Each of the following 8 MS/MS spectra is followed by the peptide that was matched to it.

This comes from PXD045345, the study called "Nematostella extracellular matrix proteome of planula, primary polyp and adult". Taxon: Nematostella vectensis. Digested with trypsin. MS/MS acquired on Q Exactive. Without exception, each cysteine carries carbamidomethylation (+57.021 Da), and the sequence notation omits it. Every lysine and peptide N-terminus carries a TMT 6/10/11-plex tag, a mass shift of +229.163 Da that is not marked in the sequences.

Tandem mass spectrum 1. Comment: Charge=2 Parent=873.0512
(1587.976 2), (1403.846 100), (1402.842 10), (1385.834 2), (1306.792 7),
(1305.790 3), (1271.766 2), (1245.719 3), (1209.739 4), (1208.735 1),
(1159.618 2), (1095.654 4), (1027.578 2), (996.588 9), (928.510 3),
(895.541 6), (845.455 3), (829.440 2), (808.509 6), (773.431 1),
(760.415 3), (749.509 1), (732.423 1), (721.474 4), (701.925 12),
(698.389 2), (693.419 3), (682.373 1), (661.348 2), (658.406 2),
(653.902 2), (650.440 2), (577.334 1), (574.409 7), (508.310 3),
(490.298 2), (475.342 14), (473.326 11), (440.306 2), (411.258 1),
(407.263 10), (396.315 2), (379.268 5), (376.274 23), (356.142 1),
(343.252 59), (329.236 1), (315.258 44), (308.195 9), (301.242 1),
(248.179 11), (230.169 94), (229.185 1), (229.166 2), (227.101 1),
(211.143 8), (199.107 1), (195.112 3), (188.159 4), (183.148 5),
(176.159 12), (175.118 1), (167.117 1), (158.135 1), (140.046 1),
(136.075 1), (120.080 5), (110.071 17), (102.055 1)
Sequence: IPPLVTSSFVVK - very strong, 99%
Molecular formula: C78[13C]8H143N15[15N]2O20 | Observed mass: 1744.088 Da
Ion assignments:
immonium F: 120.080
intact tag: 230.169
internal-PPL: 308.195
a1: 315.258
b1: 343.252
y1: 376.274
internal-PPLV: 407.263
internal-PLVT: 411.258
b2: 440.306
y2: 475.342
internal-PPLVT: 508.310
y3: 574.409
b4: 650.440
y11++: 701.925
y4: 721.474
b5: 749.509
y5: 808.509
y6: 895.541
y7: 996.588
y8: 1095.654
y9: 1208.735
y10: 1305.790
y11: 1402.842

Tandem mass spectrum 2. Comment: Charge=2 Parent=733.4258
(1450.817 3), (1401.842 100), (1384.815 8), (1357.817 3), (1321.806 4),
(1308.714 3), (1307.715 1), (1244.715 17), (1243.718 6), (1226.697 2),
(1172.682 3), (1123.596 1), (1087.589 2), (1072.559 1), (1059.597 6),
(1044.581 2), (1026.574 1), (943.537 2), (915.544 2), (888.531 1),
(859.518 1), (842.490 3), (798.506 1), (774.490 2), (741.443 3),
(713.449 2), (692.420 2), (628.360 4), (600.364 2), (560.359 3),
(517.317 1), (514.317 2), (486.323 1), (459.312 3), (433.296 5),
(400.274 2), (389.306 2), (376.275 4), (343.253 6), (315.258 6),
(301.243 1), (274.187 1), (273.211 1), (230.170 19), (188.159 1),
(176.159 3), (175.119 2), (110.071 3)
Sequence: IGNNLTTM[+15.9949]K - strong, 90%
Molecular formula: C57[13C]8H114N14[15N]2O19S | Observed mass: 1464.837 Da
Ion assignments:
intact tag: 230.170
a1: 315.258
b1: 343.253
y1: 376.275
b2: 400.274
y2-CH4SO: 459.312
a3: 486.323
b3: 514.317
y3-CH4SO: 560.359
a4: 600.364
b4: 628.360
a5: 713.449
b5: 741.443
y5-CH4SO: 774.490
b6: 842.490
y6-CH4SO: 888.531
a7: 915.544
b7: 943.537
b8-CH4SO: 1026.574
y8-CH4SO: 1059.597
b8-H2O: 1072.559
y8: 1123.596

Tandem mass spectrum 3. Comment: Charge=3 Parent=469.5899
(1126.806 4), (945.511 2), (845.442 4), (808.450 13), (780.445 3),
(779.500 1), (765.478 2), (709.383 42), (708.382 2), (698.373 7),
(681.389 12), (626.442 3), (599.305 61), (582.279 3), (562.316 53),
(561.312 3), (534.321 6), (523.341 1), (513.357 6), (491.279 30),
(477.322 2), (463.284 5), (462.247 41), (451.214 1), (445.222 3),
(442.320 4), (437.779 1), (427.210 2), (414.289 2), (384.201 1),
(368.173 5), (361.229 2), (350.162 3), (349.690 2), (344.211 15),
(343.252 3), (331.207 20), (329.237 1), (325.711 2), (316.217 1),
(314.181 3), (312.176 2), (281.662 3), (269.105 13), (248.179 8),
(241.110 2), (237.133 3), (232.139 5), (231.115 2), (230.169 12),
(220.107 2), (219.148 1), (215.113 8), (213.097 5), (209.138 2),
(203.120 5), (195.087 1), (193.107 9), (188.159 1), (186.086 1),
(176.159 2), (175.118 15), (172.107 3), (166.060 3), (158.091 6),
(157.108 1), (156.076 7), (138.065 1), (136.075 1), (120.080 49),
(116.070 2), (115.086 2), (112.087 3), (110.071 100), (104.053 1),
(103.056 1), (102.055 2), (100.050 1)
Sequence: NFAFVHMVGR - very strong, 99%
Molecular formula: C62[13C]4H100N17[15N]O14S | Observed mass: 1405.748 Da
Ion assignments:
immonium M: 104.053
immonium H: 110.071
immonium R-NH3: 112.087
immonium F: 120.080
y1-H2O: 157.108
y1-NH3: 158.091
y1: 175.118
internal-MV-CO: 203.120
internal-VH-CO: 209.138
y2-NH3: 215.113
intact tag: 230.169
internal-MV: 231.115
y2: 232.139
internal-VH: 237.133
internal-HM-CO: 241.110
internal-HM: 269.105
y3-NH3: 314.181
a1: 316.217
y3: 331.207
b1: 344.211
y6++: 349.690
internal-VHM: 368.173
internal-FVH: 384.201
y4-NH3: 445.222
y4: 462.247
a2: 463.284
b2: 491.279
a3: 534.321
b3: 562.316
y5-NH3: 582.279
y5: 599.305
a4: 681.389
y6: 698.373
b4: 709.383
b5: 808.450
y7: 845.442
b6: 945.511

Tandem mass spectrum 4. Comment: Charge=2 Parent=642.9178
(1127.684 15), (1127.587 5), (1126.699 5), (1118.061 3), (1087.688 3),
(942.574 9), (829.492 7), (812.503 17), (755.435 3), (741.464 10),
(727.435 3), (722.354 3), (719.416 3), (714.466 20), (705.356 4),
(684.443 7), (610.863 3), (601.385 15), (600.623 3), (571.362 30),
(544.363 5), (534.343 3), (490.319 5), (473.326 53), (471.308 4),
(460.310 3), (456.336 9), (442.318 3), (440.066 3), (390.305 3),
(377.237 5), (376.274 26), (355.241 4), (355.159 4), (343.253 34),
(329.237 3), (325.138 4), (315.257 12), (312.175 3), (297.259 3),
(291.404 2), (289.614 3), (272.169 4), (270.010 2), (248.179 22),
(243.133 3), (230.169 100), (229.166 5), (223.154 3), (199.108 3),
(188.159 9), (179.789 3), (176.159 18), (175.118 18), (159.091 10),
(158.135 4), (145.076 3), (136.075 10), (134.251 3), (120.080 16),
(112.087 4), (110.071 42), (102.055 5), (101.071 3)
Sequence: LLDLGAPK - very strong, 99%
Molecular formula: C54[13C]8H107N11[15N]2O15 | Observed mass: 1283.821 Da
Ion assignments:
intact tag: 230.169
a1: 315.257
b1: 343.253
y1: 376.274
b2: 456.336
y2: 473.326
y3: 544.363
b3: 571.362
y4: 601.385
b4: 684.443
y5: 714.466
b5: 741.464
b6: 812.503
y6: 829.492
y7: 942.574

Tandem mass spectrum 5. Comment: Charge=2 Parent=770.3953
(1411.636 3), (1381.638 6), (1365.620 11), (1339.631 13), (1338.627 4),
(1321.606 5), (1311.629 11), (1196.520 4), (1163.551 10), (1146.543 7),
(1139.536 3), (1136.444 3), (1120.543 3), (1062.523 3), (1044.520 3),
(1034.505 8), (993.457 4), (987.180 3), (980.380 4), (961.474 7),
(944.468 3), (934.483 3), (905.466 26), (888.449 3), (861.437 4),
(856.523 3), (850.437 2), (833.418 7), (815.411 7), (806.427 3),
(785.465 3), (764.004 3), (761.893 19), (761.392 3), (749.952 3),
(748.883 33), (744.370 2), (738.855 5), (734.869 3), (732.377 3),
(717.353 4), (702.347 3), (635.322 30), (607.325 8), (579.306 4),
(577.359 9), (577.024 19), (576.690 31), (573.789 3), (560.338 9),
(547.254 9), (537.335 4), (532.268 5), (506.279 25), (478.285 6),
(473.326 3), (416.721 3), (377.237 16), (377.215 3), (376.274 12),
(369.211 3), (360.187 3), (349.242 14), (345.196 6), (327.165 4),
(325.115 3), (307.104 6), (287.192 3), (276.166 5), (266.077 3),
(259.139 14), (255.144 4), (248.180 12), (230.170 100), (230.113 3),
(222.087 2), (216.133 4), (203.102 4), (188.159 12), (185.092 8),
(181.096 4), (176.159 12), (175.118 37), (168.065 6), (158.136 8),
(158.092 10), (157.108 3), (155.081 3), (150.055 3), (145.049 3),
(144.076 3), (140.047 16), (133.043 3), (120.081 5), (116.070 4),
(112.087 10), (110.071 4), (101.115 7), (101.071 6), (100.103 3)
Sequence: FEEPTQTTTTR - very strong, 99%
Molecular formula: C63[13C]4H107N16[15N]O24 | Observed mass: 1538.776 Da
Ion assignments:
immonium Q: 101.071
immonium R-NH3: 112.087
immonium F: 120.081
y1-H2O: 157.108
y1-NH3: 158.092
y1: 175.118
intact tag: 230.170
y2-NH3: 259.139
y2: 276.166
internal-PTQ: 327.165
a1: 349.242
y3-NH3: 360.187
y3: 377.215
b1: 377.237
a2: 478.285
b2: 506.279
y5: 579.306
a3: 607.325
b3: 635.322
b4: 732.377
prec-H2O++: 761.392
b5-H2O: 815.411
b5: 833.418
y8: 905.466
b6: 961.474
y9: 1034.505
b7-H2O: 1044.520
b7: 1062.523
b8-NH3: 1146.543
y10: 1163.551

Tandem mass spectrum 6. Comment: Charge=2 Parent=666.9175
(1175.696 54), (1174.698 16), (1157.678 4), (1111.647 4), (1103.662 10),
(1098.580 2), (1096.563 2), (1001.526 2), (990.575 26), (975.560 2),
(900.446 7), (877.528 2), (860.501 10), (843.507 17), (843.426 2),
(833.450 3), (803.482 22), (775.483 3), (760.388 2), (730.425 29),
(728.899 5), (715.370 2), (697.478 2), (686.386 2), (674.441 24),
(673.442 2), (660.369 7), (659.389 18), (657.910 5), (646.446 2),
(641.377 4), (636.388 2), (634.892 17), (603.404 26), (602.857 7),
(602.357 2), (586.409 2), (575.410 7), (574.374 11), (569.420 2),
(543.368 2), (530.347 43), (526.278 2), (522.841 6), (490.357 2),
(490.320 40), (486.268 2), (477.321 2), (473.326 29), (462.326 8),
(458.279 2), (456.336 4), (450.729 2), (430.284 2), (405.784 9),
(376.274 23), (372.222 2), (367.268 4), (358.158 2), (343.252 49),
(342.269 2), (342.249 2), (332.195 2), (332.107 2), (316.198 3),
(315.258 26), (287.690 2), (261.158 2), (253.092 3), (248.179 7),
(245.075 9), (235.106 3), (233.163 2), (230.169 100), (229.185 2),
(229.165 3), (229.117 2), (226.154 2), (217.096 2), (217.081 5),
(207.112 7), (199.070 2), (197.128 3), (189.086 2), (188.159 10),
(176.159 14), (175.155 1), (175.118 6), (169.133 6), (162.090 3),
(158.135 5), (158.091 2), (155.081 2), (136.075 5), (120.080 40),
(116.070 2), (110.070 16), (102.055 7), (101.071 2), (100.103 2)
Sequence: LFLAEGPK - very strong, 99%
Molecular formula: C58[13C]8H107N11[15N]2O15 | Observed mass: 1331.820 Da
Ion assignments:
immonium E: 102.055
immonium F: 120.080
internal-GP: 155.081
intact tag: 230.169
internal-FL-CO: 233.163
internal-FL: 261.158
a1: 315.258
internal-FLA: 332.195
b1: 343.252
y1: 376.274
a2: 462.326
y2: 473.326
b2: 490.320
y3: 530.347
a3: 575.410
b3: 603.404
y4-H2O: 641.377
a4: 646.446
prec-H2O++: 657.910
y4: 659.389
b4: 674.441
y5: 730.425
a5: 775.483
b5: 803.482
y6: 843.507
b6: 860.501
y7: 990.575

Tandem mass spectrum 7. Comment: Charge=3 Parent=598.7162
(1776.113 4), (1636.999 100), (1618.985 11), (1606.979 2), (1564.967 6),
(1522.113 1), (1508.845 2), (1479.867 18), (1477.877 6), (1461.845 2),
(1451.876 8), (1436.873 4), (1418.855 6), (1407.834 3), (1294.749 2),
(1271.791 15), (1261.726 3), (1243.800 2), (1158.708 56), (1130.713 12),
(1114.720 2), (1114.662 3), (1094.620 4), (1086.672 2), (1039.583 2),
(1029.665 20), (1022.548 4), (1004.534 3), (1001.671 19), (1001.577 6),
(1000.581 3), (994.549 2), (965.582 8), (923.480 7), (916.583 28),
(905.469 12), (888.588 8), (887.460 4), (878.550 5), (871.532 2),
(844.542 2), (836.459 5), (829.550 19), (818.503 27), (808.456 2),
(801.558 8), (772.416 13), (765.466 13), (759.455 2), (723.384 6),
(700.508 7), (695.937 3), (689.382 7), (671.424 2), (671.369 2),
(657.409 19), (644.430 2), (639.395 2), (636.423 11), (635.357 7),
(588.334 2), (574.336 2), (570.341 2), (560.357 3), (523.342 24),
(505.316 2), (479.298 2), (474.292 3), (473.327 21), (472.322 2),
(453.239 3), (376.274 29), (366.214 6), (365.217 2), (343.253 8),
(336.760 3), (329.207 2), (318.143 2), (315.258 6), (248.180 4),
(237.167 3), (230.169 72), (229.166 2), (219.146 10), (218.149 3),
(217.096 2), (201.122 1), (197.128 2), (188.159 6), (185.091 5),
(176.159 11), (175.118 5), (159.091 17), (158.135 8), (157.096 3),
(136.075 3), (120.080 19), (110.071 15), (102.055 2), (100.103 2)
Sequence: LKESLELFK - very strong, 99%
Molecular formula: C76[13C]12H147N14[15N]3O21 | Observed mass: 1793.127 Da
Ion assignments:
immonium E: 102.055
immonium F: 120.080
intact tag: 230.169
a1: 315.258
b1: 343.253
y1: 376.274
y6-H2O++: 474.292
y2: 523.342
internal-KES: 574.336
y3: 636.423
b2: 700.508
y4: 765.466
a3: 801.558
b3: 829.550
y5: 878.550
a4: 888.588
b4: 916.583
y6: 965.582
a5: 1001.671
b5: 1029.665
y7: 1094.620
a6: 1130.713
b6: 1158.708
a7: 1243.800
b7: 1271.791
b8: 1418.855
y8: 1451.876

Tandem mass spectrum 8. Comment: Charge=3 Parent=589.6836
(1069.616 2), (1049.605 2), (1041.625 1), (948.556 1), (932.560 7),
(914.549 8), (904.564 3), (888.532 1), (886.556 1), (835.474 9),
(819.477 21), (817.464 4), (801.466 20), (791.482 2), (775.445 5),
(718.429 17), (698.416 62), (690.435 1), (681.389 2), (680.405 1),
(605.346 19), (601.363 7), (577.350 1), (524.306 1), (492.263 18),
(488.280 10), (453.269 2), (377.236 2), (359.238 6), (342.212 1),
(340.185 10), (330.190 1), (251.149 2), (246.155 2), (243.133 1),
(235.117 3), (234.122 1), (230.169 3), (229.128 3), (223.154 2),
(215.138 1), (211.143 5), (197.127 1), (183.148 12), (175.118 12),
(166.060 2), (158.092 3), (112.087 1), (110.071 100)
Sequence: FDILTLHPIEIAR - very strong, 99%
Molecular formula: C80[13C]4H136N19[15N]O21 | Observed mass: 1766.029 Da
Ion assignments:
immonium H: 110.071
immonium R-NH3: 112.087
y1-NH3: 158.092
y1: 175.118
internal-PI-CO: 183.148
internal-LT-H2O: 197.127
internal-PI: 211.143
internal-LT: 215.138
internal-LH-CO: 223.154
y2-NH3: 229.128
intact tag: 230.169
internal-HP: 235.117
internal-IE: 243.133
y2: 246.155
internal-LH: 251.149
internal-PIE: 340.185
y3-NH3: 342.212
y3: 359.238
b1: 377.236
internal-PIEI: 453.269
y4: 488.280
b2: 492.263
internal-PIEIA: 524.306
a3: 577.350
y5: 601.363
b3: 605.346
y6-H2O: 680.405
y6-NH3: 681.389
a4: 690.435
y6: 698.416
b4: 718.429
a5: 791.482
b5-H2O: 801.466
y7-H2O: 817.464
b5: 819.477
y7: 835.474
a6: 904.564
b6-H2O: 914.549
b6: 932.560
y8: 948.556
a7: 1041.625
y9: 1049.605
b7: 1069.616